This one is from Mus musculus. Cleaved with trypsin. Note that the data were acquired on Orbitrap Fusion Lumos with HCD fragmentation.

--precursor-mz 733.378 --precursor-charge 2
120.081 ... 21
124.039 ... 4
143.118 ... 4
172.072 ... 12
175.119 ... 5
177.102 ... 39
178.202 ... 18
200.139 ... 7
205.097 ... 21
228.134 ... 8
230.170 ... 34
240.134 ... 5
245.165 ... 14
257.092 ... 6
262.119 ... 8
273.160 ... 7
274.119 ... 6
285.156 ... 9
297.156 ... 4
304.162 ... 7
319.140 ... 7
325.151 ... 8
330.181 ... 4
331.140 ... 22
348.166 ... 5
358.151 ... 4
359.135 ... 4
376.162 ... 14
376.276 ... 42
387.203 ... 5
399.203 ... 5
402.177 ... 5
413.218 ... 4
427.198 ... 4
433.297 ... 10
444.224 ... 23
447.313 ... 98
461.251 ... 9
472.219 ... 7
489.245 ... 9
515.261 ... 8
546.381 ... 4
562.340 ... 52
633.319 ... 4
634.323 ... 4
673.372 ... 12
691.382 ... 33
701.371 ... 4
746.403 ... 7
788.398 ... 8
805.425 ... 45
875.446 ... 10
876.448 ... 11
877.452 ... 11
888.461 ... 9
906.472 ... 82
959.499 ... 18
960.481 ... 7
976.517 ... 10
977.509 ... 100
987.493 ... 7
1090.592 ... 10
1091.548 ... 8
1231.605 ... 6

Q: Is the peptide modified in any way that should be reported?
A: Affirmative: a TMT 6/10/11-plex tag on K12.

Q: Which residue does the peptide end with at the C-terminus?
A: Lysine [K].

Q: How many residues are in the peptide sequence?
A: Its length is 12 residues.

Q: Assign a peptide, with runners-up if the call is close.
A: GFGNIATNEDAK[TMT6plex]
P(correct): 99%
Could also be: n/a

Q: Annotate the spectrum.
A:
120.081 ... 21 immonium F
124.039 ... 4 unassigned
143.118 ... 4 unassigned
172.072 ... 12 int GN
175.119 ... 5 unassigned
177.102 ... 39 a2
178.202 ... 18 unassigned
200.139 ... 7 int NI-CO
205.097 ... 21 b2
228.134 ... 8 int NI
230.170 ... 34 intact tag
240.134 ... 5 unassigned
245.165 ... 14 unassigned
257.092 ... 6 unassigned
262.119 ... 8 b3
273.160 ... 7 unassigned
274.119 ... 6 unassigned
285.156 ... 9 int GNI
297.156 ... 4 unassigned
304.162 ... 7 unassigned
319.140 ... 7 int FGN
325.151 ... 8 unassigned
330.181 ... 4 unassigned
331.140 ... 22 unassigned
348.166 ... 5 a4
358.151 ... 4 b4-H2O
359.135 ... 4 b4-NH3
376.162 ... 14 b4
376.276 ... 42 y1
387.203 ... 5 unassigned
399.203 ... 5 unassigned
402.177 ... 5 unassigned
413.218 ... 4 unassigned
427.198 ... 4 unassigned
433.297 ... 10 unassigned
444.224 ... 23 unassigned
447.313 ... 98 y2
461.251 ... 9 a5
472.219 ... 7 b5-NH3
489.245 ... 9 b5
515.261 ... 8 unassigned
546.381 ... 4 unassigned
562.340 ... 52 y3
633.319 ... 4 unassigned
634.323 ... 4 unassigned
673.372 ... 12 y4-H2O
691.382 ... 33 y4
701.371 ... 4 unassigned
746.403 ... 7 unassigned
788.398 ... 8 y5-NH3
805.425 ... 45 y5
875.446 ... 10 unassigned
876.448 ... 11 unassigned
877.452 ... 11 unassigned
888.461 ... 9 y6-H2O
906.472 ... 82 y6
959.499 ... 18 y7-H2O
960.481 ... 7 y7-NH3
976.517 ... 10 unassigned
977.509 ... 100 y7
987.493 ... 7 unassigned
1090.592 ... 10 y8
1091.548 ... 8 unassigned
1231.605 ... 6 unassigned

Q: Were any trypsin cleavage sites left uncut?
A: There are none.

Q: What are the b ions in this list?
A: b2, b3, b4 and b5.